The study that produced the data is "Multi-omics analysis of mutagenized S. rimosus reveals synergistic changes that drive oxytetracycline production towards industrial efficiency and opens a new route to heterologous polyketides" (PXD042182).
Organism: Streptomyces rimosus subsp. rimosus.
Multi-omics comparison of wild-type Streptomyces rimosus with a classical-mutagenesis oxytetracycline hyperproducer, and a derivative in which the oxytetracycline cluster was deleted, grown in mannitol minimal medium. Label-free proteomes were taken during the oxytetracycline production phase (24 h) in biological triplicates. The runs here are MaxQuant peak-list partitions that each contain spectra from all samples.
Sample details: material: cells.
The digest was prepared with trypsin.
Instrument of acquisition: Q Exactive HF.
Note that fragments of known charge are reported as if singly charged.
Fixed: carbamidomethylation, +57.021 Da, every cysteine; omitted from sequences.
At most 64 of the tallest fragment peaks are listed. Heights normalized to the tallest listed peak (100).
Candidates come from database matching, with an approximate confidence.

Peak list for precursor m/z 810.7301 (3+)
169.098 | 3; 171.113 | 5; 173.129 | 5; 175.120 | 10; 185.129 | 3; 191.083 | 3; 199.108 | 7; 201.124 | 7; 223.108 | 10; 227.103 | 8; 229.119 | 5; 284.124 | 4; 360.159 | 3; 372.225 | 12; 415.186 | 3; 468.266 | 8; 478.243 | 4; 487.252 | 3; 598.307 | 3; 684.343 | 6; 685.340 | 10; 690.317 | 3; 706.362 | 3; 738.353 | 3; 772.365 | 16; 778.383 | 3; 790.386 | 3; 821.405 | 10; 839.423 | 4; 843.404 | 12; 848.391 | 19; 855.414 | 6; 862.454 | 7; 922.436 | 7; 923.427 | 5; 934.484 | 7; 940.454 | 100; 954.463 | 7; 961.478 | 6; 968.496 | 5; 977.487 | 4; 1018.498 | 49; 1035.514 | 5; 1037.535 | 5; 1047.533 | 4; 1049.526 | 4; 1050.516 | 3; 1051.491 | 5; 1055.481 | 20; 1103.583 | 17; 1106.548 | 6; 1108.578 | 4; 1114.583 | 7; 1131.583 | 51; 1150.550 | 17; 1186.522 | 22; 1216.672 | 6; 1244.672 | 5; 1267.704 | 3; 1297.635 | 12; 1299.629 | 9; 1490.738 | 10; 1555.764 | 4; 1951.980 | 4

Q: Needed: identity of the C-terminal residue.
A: Arginine, symbol R.

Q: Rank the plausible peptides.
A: TGYRPGTDIGLIMDPASSEFFR (prob. 0.99)

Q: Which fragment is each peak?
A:
y8: 940.45
b11: 1131.58
b10: 1018.50
y10: 1186.52
y9: 1055.48
b8: 848.39
a11: 1103.58
y6: 772.37
y7: 843.40
b16-NH3++: 821.41
y1: 175.12
y5: 685.34
b14: 1490.74
internal DI-CO: 201.12
a12: 1216.67
b9: 961.48
b12: 1244.67
internal IG: 171.11
internal DI: 229.12
y8-NH3: 923.43
internal DPA: 284.12
b4: 478.24
internal PA: 169.10
internal IMD: 360.16

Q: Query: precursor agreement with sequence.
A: The mass error is 0.0 ppm, as the calculated m/z is 810.7301.